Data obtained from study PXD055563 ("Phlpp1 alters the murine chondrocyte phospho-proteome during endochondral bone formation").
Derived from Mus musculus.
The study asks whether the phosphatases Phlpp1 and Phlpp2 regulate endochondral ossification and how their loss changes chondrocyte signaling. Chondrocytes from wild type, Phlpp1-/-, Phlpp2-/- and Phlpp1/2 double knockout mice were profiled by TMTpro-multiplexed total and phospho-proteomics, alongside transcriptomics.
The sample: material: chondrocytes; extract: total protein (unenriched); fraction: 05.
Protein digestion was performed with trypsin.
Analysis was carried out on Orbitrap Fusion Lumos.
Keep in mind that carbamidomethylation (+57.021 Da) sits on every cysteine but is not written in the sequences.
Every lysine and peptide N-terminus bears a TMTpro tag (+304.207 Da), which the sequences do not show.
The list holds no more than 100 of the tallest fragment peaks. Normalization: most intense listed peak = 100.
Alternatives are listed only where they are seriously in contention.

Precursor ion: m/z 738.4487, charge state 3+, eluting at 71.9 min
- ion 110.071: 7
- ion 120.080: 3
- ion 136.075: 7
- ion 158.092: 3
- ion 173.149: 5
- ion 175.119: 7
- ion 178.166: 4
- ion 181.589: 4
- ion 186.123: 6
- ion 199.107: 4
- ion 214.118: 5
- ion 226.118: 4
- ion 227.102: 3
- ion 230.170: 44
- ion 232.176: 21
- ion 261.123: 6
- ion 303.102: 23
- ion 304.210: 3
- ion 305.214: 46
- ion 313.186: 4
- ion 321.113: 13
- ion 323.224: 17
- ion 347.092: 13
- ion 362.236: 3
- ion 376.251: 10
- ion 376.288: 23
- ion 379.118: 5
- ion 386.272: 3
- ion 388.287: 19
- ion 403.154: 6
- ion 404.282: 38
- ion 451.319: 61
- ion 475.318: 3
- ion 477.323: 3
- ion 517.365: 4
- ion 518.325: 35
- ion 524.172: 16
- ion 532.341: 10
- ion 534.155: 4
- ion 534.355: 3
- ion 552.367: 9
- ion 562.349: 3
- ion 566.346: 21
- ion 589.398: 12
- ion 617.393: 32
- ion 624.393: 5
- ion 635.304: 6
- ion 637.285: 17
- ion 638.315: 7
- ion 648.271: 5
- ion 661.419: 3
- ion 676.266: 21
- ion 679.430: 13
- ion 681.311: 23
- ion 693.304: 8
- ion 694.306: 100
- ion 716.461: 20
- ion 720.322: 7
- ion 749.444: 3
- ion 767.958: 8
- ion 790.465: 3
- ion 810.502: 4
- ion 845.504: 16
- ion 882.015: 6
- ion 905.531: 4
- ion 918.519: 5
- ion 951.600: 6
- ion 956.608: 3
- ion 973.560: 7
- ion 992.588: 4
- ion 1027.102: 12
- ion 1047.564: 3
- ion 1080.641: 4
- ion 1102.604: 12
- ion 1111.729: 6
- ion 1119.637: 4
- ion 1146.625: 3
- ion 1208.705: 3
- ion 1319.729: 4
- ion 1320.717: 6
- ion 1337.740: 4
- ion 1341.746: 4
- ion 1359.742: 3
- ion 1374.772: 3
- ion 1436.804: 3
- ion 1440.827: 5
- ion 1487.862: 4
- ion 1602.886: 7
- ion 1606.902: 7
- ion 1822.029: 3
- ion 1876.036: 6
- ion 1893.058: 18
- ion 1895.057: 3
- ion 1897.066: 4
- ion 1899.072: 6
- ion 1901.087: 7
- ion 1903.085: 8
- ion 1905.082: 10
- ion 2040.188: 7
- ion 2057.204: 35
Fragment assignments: 451.32 [y1 +K]; 566.35 [y2 +D]; 679.43 [y3 +I]; 1111.73 [y4 +K]; 749.44 [y7 2+ +EQE]; 905.53 [y10 2+ +NVV]; 404.28 [b1 +V]; 518.33 [b2 +N]; 617.39 [b3 +V]; 716.46 [b4 +V]; 845.50 [b5 +E]; 973.56 [b6 +Q]; 1102.60 [b7 +E]; 767.96 [b8 2+ +K]; 882.02 [b10 2+ +ID]; 661.42 [y3-H2O]; 790.47 [y8-NH3 2+]; 376.29 [a1]; 589.40 [a3]; 313.19 [internal NVV]; 305.21 [whole tag]
Rank 1: VNVVEQEKIDK (confidence 99%)
Mods: only the fixed ones; Matched intensity: 34%; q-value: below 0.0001; Neutral mass: 2212.324 Da; Order not fixed by the main ion series: none